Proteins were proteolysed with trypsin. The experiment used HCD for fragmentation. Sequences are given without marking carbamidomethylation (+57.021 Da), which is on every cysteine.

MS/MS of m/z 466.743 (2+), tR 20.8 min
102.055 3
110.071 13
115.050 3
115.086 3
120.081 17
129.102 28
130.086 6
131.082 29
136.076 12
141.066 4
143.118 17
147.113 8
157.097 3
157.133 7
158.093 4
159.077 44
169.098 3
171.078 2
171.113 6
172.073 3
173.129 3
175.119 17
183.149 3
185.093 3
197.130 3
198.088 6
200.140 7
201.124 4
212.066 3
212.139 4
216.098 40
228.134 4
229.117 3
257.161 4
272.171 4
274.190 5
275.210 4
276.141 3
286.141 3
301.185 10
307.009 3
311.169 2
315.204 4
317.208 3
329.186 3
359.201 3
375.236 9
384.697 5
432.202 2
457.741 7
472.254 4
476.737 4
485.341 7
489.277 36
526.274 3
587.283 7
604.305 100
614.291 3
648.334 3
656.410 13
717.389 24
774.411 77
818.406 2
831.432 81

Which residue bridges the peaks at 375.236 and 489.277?
The distance between the peaks is 114.041, which fits the residue mass of asparagine (N), 114.043.

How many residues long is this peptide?
9 amino acid residues.

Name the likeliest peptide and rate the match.
TGGLDNTVR, probability 99%

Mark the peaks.
115.050 [int(GG)], 131.082 [a2], 141.066 [b2-H2O], 143.118 [int(GL-CO)], 158.093 [y1-NH3], 159.077 [b2], 171.113 [int(GL)], 173.129 [int(TV-CO)], 175.119 [y1], 198.088 [b3-H2O], 201.124 [int(TV)], 216.098 [b3], 228.134 [int(GGL)], 229.117 [int(LD)], 257.161 [y2-NH3], 274.190 [y2], 286.141 [int(GLD)], 301.185 [a4], 311.169 [b4-H2O], 329.186 [b4], 359.201 [y6^2+], 375.236 [y3], 457.741 [precursor-H2O^2+], 472.254 [y4-NH3], 489.277 [y4], 587.283 [y5-NH3], 604.305 [y5], 717.389 [y6], 774.411 [y7], 831.432 [y8]

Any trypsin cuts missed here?
There are none.